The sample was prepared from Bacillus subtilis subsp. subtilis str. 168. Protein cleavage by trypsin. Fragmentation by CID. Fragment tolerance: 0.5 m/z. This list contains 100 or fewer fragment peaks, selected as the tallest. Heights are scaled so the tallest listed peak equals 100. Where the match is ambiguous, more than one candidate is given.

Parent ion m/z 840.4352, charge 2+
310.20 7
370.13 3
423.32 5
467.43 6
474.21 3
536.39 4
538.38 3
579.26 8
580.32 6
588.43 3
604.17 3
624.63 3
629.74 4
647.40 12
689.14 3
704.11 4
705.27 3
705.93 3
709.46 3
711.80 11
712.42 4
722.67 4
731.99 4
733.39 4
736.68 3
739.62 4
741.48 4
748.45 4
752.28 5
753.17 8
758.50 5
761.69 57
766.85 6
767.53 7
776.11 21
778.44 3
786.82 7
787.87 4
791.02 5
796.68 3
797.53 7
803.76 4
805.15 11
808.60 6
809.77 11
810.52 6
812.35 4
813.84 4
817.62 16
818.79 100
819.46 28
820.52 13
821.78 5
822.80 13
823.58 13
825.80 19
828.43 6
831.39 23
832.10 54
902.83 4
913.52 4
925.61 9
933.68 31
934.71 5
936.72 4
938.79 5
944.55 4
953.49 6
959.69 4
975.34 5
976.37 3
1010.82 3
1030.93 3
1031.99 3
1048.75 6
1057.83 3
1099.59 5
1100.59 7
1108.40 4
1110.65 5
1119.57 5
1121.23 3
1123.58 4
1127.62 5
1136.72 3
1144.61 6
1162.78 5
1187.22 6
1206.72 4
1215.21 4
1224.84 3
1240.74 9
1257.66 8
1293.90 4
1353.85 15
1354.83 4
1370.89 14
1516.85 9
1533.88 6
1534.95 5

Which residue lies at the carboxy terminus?
Lysine, i.e. K.

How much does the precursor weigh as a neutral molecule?
The expression (m/z − 1.00728) × 2 evaluates to 1678.856 Da.

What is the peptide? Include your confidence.
(carb)-DVESSADIRQILYK
Assignment confidence: 85%
Other candidates: anything else - 15%

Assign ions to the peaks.
ion	m/z
y2+	310.20
y3+	423.32
b4+	474.21
y4+	536.39
y5-NH3+ or y11++	647.40
y12++	711.80
y13++	761.69
y6+	820.52
precursor-H2O++	831.39
y7+	933.68
y7+ isotope	934.71
y8+	1048.75
b10-NH3+	1127.62
b10+	1144.61
y10+	1206.72
b11-NH3+	1240.74
b11+	1257.66
b12-NH3+	1353.85
b12-NH3+ isotope	1354.83
b12+	1370.89
b13-NH3+	1516.85
b13+	1533.88
b13+ isotope	1534.95